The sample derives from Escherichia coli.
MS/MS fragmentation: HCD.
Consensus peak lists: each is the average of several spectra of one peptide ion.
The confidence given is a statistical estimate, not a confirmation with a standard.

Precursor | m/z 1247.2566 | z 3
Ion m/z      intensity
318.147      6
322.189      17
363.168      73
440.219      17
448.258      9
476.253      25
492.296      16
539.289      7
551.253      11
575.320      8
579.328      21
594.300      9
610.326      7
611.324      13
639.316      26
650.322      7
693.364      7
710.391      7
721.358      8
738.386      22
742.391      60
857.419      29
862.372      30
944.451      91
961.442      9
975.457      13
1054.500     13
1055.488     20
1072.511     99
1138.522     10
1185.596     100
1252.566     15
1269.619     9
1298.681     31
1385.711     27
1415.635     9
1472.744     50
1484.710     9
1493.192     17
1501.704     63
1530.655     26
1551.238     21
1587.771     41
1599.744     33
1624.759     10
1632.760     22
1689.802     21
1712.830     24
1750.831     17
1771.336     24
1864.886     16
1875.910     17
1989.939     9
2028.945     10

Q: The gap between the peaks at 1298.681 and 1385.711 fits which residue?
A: The gap amounts to 87.030; the matching residue is serine (S) at residue mass 87.032.

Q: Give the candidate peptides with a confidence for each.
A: AQYLYVPYRDQSDIYNYDSSLLQSDYSGLFR
Probability correct: 0.99

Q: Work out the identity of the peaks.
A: 322.189 y2, 363.168 b3, 440.219 int(YLY), 448.258 a4, 476.253 b4, 492.296 y4, 539.289 int(YLYV), 579.328 y5, 611.324 a5, 639.316 b5, 693.364 y12²⁺, 710.391 a6, 721.358 b6-NH3, 738.386 b6, 742.391 y6, 857.419 y7, 944.451 y8, 1054.500 y9-H2O, 1055.488 y9-NH3, 1072.511 y9, 1185.596 y10, 1298.681 y11, 1385.711 y12, 1472.744 y13, 1484.710 b12, 1493.192 y25-NH3²⁺, 1501.704 y25²⁺, 1551.238 y26²⁺, 1587.771 y14, 1599.744 b13, 1624.759 b27²⁺, 1632.760 y27²⁺, 1712.830 b14, 1750.831 y15, 1864.886 y16, 1875.910 b15, 1989.939 b16